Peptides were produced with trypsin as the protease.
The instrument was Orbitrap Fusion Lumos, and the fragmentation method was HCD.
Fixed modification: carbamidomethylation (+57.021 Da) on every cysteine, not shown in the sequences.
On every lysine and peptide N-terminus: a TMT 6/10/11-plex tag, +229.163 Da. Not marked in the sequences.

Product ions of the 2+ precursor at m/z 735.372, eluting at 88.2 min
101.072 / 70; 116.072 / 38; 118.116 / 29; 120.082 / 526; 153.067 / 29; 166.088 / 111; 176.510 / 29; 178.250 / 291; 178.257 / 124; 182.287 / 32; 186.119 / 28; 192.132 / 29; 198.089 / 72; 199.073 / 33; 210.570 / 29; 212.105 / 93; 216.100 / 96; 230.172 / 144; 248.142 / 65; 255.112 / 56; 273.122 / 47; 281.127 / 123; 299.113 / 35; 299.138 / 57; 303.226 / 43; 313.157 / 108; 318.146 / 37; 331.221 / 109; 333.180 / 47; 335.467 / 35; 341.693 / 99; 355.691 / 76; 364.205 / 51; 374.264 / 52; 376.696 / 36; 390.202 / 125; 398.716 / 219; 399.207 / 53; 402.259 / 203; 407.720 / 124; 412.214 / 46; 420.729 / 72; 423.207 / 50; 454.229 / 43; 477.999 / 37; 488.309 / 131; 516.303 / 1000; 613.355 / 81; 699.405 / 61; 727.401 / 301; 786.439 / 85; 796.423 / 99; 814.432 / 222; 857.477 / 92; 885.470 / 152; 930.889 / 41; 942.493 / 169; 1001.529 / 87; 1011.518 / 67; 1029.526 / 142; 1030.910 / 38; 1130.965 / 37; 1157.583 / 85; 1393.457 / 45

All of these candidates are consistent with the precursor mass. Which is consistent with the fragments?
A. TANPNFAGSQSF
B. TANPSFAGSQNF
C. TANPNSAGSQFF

C, i.e. TANPNSAGSQFF.

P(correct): 0.99
Labelled peaks: {"101.072": "imm. Q", "120.082": "imm. F", "166.088": "y1", "198.089": "int(SQ-H2O)", "212.105": "int(NP)", "216.100": "int(SQ)", "230.172": "tag ion", "255.112": "int(NSA-H2O)", "273.122": "int(NSA)", "281.127": "int(PNS-H2O)", "299.138": "int(PNS)", "303.226": "a1", "313.157": "y2", "331.221": "b1", "374.264": "a2", "402.259": "b2", "423.207": "y3-H2O", "488.309": "a3", "516.303": "b3", "613.355": "b4", "699.405": "a5", "727.401": "b5", "786.439": "a6", "796.423": "b6-H2O", "814.432": "b6", "857.477": "a7", "885.470": "b7", "942.493": "b8", "1001.529": "a9", "1011.518": "b9-H2O", "1029.526": "b9", "1157.583": "b10"}